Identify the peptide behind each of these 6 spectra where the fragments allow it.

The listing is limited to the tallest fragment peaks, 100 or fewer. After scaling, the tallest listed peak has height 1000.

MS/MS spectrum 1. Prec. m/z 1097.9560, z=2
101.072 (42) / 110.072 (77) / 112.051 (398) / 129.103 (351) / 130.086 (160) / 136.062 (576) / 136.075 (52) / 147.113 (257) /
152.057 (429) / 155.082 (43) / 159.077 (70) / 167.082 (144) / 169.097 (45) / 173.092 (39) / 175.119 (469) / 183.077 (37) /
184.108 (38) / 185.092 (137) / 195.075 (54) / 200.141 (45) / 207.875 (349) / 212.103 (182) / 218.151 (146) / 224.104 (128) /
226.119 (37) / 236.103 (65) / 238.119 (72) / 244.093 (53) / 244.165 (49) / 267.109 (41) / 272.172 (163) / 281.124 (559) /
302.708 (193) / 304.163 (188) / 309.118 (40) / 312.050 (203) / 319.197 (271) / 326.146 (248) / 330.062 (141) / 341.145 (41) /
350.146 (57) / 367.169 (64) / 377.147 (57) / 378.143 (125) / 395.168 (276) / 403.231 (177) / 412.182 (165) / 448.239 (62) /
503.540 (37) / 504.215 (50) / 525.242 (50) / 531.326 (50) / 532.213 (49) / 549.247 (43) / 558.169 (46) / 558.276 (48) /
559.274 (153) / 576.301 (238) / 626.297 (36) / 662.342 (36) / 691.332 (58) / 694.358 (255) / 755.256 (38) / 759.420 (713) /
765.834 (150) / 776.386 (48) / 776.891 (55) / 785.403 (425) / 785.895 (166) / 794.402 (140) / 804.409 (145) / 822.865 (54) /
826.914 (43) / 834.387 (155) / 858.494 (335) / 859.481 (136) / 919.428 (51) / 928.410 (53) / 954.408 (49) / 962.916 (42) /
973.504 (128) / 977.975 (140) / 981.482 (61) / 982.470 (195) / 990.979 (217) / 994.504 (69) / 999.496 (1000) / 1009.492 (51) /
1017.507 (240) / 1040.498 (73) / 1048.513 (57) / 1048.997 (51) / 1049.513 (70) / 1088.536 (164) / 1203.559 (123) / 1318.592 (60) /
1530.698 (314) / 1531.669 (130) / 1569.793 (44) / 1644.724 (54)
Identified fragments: y_1 (175.119), y_2 (304.163), y_3 (403.231), y_4 (531.326), y_6 (759.420), y_7 (858.494), y_8 (973.504), y_9 (1088.536), y_10 (1203.559), y_11 (1318.592), y_13 (1530.698), y_13(2+) (765.834), y_14 (1644.724), y_14(2+) (822.865), y_16(2+) (928.410), b_2 (173.092), y_17-H3PO4(2+) (962.916), b_2-H2O (155.082), internal PNN (326.146), internal PDDDD (558.169)
Match: ATS(+79.97)PNNPDDDDDVPMKVER (confident)
Explained intensity: 23%

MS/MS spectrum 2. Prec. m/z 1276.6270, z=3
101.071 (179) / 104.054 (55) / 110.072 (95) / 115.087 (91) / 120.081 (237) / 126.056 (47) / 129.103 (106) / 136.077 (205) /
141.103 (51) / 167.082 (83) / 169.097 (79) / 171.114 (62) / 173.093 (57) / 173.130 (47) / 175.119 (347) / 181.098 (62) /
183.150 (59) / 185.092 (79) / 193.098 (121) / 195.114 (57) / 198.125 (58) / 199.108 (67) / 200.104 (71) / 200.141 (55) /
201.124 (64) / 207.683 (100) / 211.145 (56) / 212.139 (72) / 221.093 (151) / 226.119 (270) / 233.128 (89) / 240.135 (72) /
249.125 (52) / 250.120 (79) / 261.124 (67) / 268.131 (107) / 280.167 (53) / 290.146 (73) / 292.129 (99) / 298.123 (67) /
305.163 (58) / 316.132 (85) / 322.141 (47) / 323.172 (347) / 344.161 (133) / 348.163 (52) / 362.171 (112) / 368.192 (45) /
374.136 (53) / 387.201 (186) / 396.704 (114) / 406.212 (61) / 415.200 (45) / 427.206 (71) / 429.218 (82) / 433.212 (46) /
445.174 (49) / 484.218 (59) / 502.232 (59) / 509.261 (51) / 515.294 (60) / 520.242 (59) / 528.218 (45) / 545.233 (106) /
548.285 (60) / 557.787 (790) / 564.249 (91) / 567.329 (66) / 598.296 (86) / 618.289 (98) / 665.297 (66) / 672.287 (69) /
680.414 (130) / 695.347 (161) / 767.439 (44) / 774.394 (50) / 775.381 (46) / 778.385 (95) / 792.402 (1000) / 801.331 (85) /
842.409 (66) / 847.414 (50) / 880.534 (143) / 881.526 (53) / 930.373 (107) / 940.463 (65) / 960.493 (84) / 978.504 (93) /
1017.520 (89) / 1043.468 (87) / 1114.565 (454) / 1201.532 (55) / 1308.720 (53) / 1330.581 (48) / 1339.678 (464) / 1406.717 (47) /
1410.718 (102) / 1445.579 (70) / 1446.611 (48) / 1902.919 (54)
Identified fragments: y_1 (175.119), y_2 (290.146), y_3 (387.201), y_5 (598.296), y_6 (695.347), y_7 (792.402), y_7(2+) (396.704), y_9 (1017.520), y_9(2+) (509.261), y_10 (1114.565), y_10(2+) (557.787), y_12 (1339.678), y_13 (1410.718), y_17 (1902.919), b_2 (200.141), b_6 (665.297), b_7 (778.385), b_8(2+) (433.212), b_9 (978.504), b_13 (1406.717), y_4-NH3 (484.218), y_7-H2O (774.394), y_7-NH3 (775.381), b_6-H3PO4 (567.329), b_7-H3PO4 (680.414), b_8-H3PO4 (767.439), b_8-H2O (847.414), b_9-H3PO4 (880.534), b_9-H2O (960.493), internal AP-CO (141.103), internal PS-H2O (167.082), internal AP (169.097), internal VA (171.114), internal IS-CO (173.130), internal PT-H2O (181.098), internal LP-CO (183.150), internal PS (185.092), internal PP (195.114), internal PQ-CO (198.125), internal PT (199.108), internal AQ (200.104), internal IS (201.124), internal LP (211.145), internal PQ (226.119), internal PY-CO (233.128), internal PY (261.124), internal PSM-H2O (298.123), internal PSM (316.132), internal SFS (322.141), internal PQP (323.172), internal PYT-H2O (344.161), internal PYT (362.171), internal PPPN (406.212), internal LPSM (429.218), internal PTSFS (520.242), internal PQPPQ (548.285), internal PYTMA (564.249), internal PPPNPD (618.289), immonium Q (101.071), immonium M (104.054), immonium F (120.081), immonium Y (136.077)
Match: KAS(+79.97)VAQISLPSMLPTSFSPYTMAPQPPQPPPNPDR (confident)
Explained intensity: 75%

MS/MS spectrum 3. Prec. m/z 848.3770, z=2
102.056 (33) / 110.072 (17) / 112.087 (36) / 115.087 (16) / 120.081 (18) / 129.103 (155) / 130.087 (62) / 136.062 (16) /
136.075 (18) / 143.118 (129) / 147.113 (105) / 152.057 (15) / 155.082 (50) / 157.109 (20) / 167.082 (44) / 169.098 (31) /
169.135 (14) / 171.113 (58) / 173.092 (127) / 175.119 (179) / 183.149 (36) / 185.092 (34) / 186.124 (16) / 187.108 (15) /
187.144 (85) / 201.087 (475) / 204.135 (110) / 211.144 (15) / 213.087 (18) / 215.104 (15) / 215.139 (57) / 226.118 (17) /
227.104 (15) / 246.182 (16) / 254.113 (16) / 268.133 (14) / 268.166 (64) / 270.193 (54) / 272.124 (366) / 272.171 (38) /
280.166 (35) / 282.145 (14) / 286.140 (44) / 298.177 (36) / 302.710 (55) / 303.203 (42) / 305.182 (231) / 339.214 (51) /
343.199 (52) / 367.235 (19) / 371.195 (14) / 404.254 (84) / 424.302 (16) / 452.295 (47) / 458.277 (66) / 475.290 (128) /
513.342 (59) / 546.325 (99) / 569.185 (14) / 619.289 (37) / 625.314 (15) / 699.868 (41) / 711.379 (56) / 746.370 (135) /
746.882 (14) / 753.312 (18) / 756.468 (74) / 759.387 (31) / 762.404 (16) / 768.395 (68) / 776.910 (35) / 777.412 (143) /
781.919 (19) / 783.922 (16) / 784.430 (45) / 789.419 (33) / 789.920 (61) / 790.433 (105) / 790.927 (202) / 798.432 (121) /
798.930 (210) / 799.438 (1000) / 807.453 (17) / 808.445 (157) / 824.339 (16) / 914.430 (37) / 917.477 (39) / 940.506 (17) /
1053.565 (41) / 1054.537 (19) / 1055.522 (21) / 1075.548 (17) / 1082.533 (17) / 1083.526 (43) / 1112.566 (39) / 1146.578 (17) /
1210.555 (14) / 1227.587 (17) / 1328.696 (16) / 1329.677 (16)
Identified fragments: y_1 (147.113), y_2 (204.135), y_3 (305.182), y_4 (404.254), y_5 (475.290), y_6 (546.325), y_8 (756.468), y_12 (1210.555), b_2 (201.087), b_3 (272.124), b_4 (371.195), y_1-H2O (129.103), y_1-NH3 (130.087), y_2-H2O (186.124), y_2-NH3 (187.108), y_10-H3PO4 (940.506), y_11-H3PO4 (1055.522), y_12-H3PO4 (1112.566), y_13-H3PO4 (1227.587), b_3-H2O (254.113), a_2 (173.092), a_4 (343.199), internal AVD (286.140), immonium E (102.056)
Match: AEAVDGDDS(+79.97)PLAAVTGK (confident)
Explained intensity: 34%

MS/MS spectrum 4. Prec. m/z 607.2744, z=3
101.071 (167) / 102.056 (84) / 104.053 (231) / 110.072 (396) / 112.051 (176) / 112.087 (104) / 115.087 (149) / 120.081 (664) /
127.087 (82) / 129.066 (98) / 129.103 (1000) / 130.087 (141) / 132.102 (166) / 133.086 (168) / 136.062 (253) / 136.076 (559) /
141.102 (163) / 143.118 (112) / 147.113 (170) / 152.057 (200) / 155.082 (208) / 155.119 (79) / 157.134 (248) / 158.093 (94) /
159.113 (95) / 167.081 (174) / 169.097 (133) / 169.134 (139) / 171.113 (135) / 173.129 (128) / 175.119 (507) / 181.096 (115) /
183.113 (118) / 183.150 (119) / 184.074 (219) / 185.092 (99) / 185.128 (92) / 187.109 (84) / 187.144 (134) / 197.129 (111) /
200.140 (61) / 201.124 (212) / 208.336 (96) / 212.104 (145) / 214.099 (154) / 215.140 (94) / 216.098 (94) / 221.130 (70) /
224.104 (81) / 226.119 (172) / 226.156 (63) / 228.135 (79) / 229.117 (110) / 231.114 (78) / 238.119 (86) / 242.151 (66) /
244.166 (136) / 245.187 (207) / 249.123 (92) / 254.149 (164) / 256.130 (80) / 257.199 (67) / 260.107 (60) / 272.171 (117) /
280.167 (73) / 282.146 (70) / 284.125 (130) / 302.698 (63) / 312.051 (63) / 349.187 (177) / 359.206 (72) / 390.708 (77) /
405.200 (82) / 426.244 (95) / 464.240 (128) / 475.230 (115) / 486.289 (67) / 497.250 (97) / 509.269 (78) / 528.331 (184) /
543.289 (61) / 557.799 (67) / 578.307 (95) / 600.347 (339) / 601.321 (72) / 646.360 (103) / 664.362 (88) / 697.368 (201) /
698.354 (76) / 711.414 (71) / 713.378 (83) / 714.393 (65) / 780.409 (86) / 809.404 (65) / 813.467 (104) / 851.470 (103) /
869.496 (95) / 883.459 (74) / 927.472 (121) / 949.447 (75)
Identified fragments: y_1 (147.113), y_2 (244.166), y_6 (543.289), y_8 (697.368), y_8(2+) (349.187), y_1-H2O (129.103), y_1-NH3 (130.087), y_2-H2O (226.156), y_9-H3PO4 (780.409), y_9-H3PO4(2+) (390.708), y_10-H3PO4 (927.472), y_10-H3PO4(2+) (464.240), immonium M (104.053), immonium F (120.081), immonium Y (136.076)
Match: MKDAYSVFT(+79.97)PGANGGPK (probable)
Explained intensity: 27%

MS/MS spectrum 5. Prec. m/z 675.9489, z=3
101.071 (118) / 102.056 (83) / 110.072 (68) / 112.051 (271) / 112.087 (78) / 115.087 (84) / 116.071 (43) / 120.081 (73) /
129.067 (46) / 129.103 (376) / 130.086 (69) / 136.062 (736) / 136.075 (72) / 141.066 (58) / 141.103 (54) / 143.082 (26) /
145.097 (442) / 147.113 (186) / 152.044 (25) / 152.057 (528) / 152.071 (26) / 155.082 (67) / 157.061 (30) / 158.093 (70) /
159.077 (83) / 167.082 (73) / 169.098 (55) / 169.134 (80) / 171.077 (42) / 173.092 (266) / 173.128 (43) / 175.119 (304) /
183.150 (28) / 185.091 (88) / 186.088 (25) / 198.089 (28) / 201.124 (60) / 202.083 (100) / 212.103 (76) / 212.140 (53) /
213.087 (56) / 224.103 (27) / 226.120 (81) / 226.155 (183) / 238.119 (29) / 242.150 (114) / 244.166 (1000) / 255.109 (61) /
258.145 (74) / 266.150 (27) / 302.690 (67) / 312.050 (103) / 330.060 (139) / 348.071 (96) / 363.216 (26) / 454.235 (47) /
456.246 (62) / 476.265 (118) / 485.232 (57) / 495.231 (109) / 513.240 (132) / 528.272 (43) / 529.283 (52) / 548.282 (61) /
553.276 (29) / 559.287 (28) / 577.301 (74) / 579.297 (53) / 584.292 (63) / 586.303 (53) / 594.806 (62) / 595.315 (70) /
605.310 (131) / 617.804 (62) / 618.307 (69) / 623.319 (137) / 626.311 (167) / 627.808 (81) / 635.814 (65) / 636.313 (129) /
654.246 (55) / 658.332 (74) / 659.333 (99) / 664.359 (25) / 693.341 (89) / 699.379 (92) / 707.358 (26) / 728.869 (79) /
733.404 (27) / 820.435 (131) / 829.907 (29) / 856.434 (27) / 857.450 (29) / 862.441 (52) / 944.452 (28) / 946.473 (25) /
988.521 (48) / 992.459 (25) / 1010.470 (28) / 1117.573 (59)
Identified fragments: y_1 (175.119), y_4 (476.265), y_5 (605.310), y_6 (733.404), y_7 (820.435), b_2 (173.092), y_1-NH3 (158.093), y_9-H3PO4 (988.521), y_10-H3PO4 (1117.573), y_10-H3PO4(2+) (559.287), y_11-H3PO4(2+) (594.806), y_12-H3PO4(2+) (623.319), b_2-H2O (155.082), a_2 (145.097), immonium E (102.056), immonium R-NH3 (112.087)
Match: TASNAS(+79.97)AGAES(+79.97)VSKEGMIR (likely) or TAS(+79.97)NASAGAES(+79.97)VSKEGMIR (unlikely)

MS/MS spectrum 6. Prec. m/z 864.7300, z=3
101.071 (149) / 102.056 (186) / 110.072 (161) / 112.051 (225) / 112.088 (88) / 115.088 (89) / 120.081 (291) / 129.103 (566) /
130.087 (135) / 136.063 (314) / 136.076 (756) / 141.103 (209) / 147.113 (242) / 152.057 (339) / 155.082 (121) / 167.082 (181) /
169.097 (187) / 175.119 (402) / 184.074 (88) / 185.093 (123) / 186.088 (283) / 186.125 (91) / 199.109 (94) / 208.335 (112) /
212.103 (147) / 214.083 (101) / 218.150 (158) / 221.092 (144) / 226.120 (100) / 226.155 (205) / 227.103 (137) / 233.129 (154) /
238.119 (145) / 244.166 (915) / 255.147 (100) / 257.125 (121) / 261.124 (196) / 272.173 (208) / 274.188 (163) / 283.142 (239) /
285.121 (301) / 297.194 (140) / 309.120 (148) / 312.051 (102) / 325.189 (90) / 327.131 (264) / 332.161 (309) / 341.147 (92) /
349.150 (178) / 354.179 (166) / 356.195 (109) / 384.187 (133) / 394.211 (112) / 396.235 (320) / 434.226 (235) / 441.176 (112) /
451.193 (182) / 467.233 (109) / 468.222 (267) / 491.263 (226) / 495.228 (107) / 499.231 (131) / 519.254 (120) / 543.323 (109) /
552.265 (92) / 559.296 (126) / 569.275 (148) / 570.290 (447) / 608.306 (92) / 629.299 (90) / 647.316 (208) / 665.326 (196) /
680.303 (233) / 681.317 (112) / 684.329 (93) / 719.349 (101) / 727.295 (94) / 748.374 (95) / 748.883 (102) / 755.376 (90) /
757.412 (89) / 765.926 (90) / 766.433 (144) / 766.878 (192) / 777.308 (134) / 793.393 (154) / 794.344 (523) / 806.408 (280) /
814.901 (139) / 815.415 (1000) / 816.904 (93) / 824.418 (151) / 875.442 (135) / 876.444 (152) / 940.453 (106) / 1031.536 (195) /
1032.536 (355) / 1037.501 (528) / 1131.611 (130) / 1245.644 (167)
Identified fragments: y_1 (147.113), y_2 (244.166), y_5 (570.290), y_6 (684.329), y_7 (755.376), y_9 (940.453), y_10 (1037.501), y_10(2+) (519.254), y_1-H2O (129.103), y_1-NH3 (130.087), y_2-H2O (226.155), b_4-H3PO4 (341.147), b_8-H3PO4 (665.326), immonium Q (101.071), immonium Y (136.076)
Match: SSPS(+79.97)PGGIPYAYGQLPANANPNDPK (unlikely) or SS(+79.97)PSPGGIPYAYGQLPANANPNDPK (unlikely) or S(+79.97)SPSPGGIPYAYGQLPANANPNDPK (unlikely) or SSPSPGGIPYAY(+79.97)GQLPANANPNDPK (unlikely)

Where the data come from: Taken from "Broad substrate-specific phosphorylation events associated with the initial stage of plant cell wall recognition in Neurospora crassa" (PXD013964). Material from Neurospora crassa was analysed. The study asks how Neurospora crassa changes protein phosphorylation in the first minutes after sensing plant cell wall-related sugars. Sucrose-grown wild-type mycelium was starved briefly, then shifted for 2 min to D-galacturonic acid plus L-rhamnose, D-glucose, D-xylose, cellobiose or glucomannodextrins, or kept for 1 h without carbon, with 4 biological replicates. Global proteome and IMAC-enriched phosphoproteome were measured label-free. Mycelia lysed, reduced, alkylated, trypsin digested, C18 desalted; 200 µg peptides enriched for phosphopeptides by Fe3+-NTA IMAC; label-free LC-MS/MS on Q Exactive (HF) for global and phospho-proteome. Digestion protease: trypsin.